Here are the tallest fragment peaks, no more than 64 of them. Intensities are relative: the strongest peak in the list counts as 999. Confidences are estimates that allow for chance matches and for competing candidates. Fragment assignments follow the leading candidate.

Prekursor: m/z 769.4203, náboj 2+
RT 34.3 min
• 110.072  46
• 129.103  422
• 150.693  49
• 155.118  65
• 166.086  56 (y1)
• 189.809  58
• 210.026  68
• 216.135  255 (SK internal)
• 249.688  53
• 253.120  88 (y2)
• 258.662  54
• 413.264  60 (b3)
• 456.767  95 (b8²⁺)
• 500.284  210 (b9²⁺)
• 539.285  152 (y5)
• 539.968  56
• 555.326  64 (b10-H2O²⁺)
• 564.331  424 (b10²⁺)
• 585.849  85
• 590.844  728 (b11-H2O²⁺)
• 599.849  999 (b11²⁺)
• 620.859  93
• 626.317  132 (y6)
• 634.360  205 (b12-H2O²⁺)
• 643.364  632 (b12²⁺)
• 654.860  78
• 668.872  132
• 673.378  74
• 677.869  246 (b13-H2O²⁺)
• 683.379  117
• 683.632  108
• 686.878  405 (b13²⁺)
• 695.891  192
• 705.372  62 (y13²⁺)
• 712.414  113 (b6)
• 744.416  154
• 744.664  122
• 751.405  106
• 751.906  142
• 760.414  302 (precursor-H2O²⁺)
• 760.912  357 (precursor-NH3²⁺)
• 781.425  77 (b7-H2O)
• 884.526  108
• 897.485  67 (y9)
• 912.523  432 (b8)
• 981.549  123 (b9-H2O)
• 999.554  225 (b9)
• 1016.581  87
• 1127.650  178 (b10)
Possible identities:
1) KQRVEASISKASSF: 99%
Modified residues: none | Monoisotopic mass: 1536.8260 Da | Error: +0.0 ppm | Share of listed intensity explained: 73% | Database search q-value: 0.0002 | Source protein: Complement C4-B (C4B, P0C0L5) | Protein's organism: Homo sapiens | Observed mass: 1536.826 Da

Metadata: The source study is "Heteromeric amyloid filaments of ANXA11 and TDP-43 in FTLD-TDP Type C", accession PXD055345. The analysed material came from Homo sapiens. Conditions of this sample: material: prefrontal cortex, sarkosyl-insoluble filament extract; clinical group: FTLD-TDP type C; extract: sarkosyl-insoluble, chymotrypsin digest; fraction: 4. Proteolysis was carried out with chymotrypsin. Fragmentation was carried out by HCD, with Q Exactive Plus as the instrument.